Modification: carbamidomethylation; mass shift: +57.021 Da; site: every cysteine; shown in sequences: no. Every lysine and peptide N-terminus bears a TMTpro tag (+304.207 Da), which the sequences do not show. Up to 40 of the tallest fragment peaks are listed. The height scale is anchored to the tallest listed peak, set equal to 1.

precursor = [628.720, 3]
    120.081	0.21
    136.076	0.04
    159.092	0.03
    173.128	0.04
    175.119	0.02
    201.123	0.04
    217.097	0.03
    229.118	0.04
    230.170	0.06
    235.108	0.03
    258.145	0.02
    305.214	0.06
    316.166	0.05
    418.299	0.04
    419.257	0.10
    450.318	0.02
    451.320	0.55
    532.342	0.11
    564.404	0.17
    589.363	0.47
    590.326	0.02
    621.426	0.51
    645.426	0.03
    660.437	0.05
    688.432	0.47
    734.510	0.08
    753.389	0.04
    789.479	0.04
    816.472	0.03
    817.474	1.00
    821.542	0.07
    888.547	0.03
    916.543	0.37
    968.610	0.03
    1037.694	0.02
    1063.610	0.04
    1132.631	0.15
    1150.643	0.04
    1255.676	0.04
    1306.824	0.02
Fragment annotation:
| m/z | ion |
|---|---|
| 120.081 | F immonium |
| 173.128 | internal SL-CO |
| 201.123 | internal SL |
| 217.097 | internal FS-H2O |
| 229.118 | internal VE |
| 235.108 | internal FS |
| 258.145 | internal SLG |
| 305.214 | tag ion |
| 419.257 | b(1) |
| 451.320 | y(1) |
| 532.342 | b(2) |
| 564.404 | y(2) |
| 589.363 | b(3) |
| 621.426 | y(3) |
| 660.437 | a(4) |
| 688.432 | b(4) |
| 734.510 | y(4) |
| 789.479 | a(5) |
| 817.474 | b(5) |
| 821.542 | y(5) |
| 888.547 | a(6) |
| 916.543 | b(6) |
| 968.610 | y(6) |
| 1063.610 | b(7) |
| 1132.631 | b(8)-H2O |
| 1150.643 | b(8) |
Top hit: NIGVEVFSLGIK
Certainty: very strong, 99%
Mods: only the fixed ones
Molecular formula: C75[13C]14H148N16[15N]4O23
Share of listed intensity explained: 91%
Bond coverage: 11 of 11
From protein: Collagen alpha-1(XII) chain (Col12a1, Q60847)
Taxon: Mus musculus
Measured neutral mass: 1883.138 Da
Residues the ladder does not order: none

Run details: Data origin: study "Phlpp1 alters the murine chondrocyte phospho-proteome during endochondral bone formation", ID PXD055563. This sample is of Mus musculus origin. Sample details: material: chondrocytes; extract: total protein (unenriched); fraction: 07. Protease for the digest: trypsin. Data acquired on Orbitrap Fusion Lumos.